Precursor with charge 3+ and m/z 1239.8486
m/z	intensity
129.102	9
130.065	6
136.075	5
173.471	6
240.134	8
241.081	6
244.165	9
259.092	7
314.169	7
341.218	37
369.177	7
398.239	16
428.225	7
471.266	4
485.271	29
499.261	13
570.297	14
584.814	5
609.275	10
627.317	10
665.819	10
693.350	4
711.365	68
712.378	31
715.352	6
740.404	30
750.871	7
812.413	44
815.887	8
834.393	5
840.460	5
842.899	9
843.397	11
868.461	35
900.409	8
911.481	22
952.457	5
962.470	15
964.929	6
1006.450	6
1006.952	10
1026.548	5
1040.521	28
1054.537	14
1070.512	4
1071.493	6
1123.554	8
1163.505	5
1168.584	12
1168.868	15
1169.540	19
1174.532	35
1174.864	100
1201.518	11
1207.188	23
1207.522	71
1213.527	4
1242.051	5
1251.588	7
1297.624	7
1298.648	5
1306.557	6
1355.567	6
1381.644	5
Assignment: AREAAAGIQWS[Phospho]EEET[Phospho]EDEEEEKEVTPESGPPK [almost certain, 99%]
PTMs: phosphorylation on S11 and phosphorylation on T15 | Molecular formula: C149H231N39O68P2 | Error: -1.4 ppm | Cleavages seen: 19 of 31 | Organism: Homo sapiens | Residues whose order the peaks leave open: A1-A4, S11-T15, P26-E27, P31-K32
Assignments:
ion	m/z
precursor-98^3+ isotope	1207.522
y_7	711.365
y_8	812.413
y_3	341.218
b_9	868.461
y_7 isotope	712.378
b_8	740.404
y_5	485.271
y_10	1040.521
precursor-98^3+	1207.188
y_9	911.481
y_4	398.239
b_6	570.297
b_10	1054.537
b_5	499.261
y_15^2+ isotope	843.397
b_7	627.317
y_18-98^2+ isotope	1006.952
y_2	244.165
y_15^2+	842.899
y_1-18	129.102
b_11-98	1123.554
y_16^2+	900.409
b_4	428.225
internal EE	259.092
y_17^2+	964.929
internal EE-18	241.081
y_18-98^2+	1006.450
y_15-17^2+	834.393
y_11^2+	584.814
b_13-98	1381.644
a_9	840.460
a_10	1026.548
a_5	471.266
y_7-18	693.350

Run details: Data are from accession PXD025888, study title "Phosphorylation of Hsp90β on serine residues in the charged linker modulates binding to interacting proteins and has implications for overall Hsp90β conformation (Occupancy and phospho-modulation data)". The material is from Homo sapiens. Instrument used: Orbitrap Fusion.